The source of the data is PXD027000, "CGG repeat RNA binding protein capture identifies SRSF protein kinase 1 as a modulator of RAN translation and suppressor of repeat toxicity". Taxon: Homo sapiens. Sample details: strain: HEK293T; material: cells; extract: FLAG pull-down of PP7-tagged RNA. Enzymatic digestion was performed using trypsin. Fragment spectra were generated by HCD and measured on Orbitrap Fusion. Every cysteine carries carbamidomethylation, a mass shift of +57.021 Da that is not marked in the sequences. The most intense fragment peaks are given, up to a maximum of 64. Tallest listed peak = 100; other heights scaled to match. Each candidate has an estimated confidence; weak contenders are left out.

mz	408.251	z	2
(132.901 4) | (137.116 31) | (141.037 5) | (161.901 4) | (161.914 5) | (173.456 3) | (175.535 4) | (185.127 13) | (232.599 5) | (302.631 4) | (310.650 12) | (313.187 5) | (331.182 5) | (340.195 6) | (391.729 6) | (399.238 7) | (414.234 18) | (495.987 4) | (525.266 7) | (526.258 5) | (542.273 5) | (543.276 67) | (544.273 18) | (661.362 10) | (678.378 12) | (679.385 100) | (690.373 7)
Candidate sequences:
1. K(+8)EK(+8)TGAR(+10): 0.80
2. K(+8)K(+8)ETGAR(+10): 0.20
Neutral mass: 814.487 Da
Assigned peaks, assuming the first: 185.127 (y1), 313.187 (y3), 340.195 (y6^2), 414.234 (y4), 661.362 (y6-18), 679.385 (y6)